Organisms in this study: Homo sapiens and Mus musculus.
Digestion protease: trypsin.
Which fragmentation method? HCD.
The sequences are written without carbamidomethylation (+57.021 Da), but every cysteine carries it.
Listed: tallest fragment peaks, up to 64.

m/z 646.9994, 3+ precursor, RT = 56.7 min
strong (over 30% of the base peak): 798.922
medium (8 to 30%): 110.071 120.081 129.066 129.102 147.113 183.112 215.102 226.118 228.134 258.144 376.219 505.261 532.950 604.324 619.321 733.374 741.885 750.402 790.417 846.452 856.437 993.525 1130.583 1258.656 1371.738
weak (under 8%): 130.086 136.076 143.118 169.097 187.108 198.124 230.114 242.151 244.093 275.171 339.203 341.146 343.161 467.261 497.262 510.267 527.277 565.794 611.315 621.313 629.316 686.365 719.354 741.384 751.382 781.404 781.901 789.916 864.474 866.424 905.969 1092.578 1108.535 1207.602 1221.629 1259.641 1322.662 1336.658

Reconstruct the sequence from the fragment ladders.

The precursor appears at m/z 646.9994 with charge 3+; its neutral mass is 1937.976 Da.

y series, reading in from the C-terminus, initial value water plus a proton (19.018):
y1 147.113: +128.095 = K
y2 275.171: +128.058 = Q
y3 376.219: +101.048 = T
y4 505.261: +129.042 = E
y5 604.324: +99.063 = V
y6 733.374: +129.050 = E
y7 846.452: +113.078 = L/I
y8 993.525: +147.073 = F
y9 1130.583: +137.058 = H
Taking the last y ion from MH+ leaves 808.40 = a gap of unknown composition

b-ion series, N-terminus onward, starting at 1.007 (a proton):
b ion 129.066: +128.059 = a gap that could be Q, or A + G
b ion 228.134: +99.068 = V
b ion 343.161: +115.027 = D

Across the two ladders, b 343.161 to the complement of y 1130.583: 466.25 = a gap of unknown composition

Putting the steps together: <128.059>VD<466.25>HFLEVETQK. This is not a full sequence. Mass does not tell L from I, so L stands for either.

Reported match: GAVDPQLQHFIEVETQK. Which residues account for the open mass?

Gap 128.059 -> GA (128.059)
Gap 466.25 -> PQLQ (466.254)
Calculated mass 1937.985 Da; observed 1937.976 Da.

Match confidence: secure
Peaks accounted for: 110.071 -> immonium H; 120.081 -> immonium F; 129.066 -> b2; 129.102 -> y1-H2O; 130.086 -> y1-NH3; 147.113 -> y1; 187.108 -> int VD-CO; 198.124 -> int PQ-CO; 215.102 -> int VD; 226.118 -> int PQ; 228.134 -> b3; 230.114 -> int TQ; 242.151 -> int QL; 258.144 -> y2-NH3; 275.171 -> y2; 339.203 -> int PQL; 341.146 -> int DPQ; 343.161 -> b4; 376.219 -> y3; 467.261 -> int PQLQ; 497.262 -> y8(2+); 505.261 -> y4; 565.794 -> y9(2+); 604.324 -> y5; 621.313 -> y10-NH3(2+); 686.365 -> y11(2+); 733.374 -> y6; 741.384 -> y12-H2O(2+); 741.885 -> y12-NH3(2+); 750.402 -> y12(2+); 789.916 -> y13-H2O(2+); 790.417 -> y13-NH3(2+); 798.922 -> y13(2+); 846.452 -> y7; 856.437 -> y14(2+); 905.969 -> y15(2+); 993.525 -> y8; 1130.583 -> y9